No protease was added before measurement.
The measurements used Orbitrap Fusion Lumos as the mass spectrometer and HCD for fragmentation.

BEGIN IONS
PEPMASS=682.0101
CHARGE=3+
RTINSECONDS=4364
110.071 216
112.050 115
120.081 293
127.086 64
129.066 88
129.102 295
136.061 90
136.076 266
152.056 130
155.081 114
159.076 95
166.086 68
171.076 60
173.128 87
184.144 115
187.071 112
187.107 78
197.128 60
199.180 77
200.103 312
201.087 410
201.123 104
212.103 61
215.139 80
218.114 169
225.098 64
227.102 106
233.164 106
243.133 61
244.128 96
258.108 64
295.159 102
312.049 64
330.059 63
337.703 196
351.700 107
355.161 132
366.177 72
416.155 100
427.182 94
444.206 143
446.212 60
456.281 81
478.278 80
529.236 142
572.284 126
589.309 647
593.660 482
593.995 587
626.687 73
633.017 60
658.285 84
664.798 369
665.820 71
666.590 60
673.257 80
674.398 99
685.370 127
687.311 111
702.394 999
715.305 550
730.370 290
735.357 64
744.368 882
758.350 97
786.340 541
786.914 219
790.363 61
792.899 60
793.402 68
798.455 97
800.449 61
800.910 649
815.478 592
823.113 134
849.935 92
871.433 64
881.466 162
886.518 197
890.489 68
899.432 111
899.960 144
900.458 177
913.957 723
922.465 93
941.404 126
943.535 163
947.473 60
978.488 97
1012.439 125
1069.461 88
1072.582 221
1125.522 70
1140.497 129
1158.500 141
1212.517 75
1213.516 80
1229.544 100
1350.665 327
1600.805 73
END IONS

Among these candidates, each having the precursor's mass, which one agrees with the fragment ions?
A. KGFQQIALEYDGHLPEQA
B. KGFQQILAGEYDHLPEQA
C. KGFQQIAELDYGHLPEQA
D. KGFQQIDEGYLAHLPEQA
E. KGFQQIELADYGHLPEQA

B, KGFQQILAGEYDHLPEQA.

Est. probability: 99%
Labelled peaks: imm. H 110.071, imm. F 120.081, AG internal 129.066, imm. Y 136.076, GE-CO internal 159.076, GE internal 187.071, y2-H2O 200.103, y2-NH3 201.087, y2 218.114, PE internal 227.102, EQ internal 258.108, b5(2+) 295.159, b6(2+) 351.700, PEQ internal 355.161, DHL internal 366.177, YDH internal 416.155, y4-NH3 427.182, y4 444.206, b5-NH3 572.284, b5 589.309, a6 674.398, b6-NH3 685.370, b6 702.394, b13-H2O(2+) 735.357, b13(2+) 744.368, b7-NH3 798.455, b14(2+) 800.910, b7 815.478, b8 886.518, b16(2+) 913.957, b9 943.535, b10 1072.582, y10-H2O 1140.497, y10 1158.500, y11-NH3 1212.517, y11-NH3 iso1 1213.516, y11 1229.544, b12 1350.665, b14 1600.805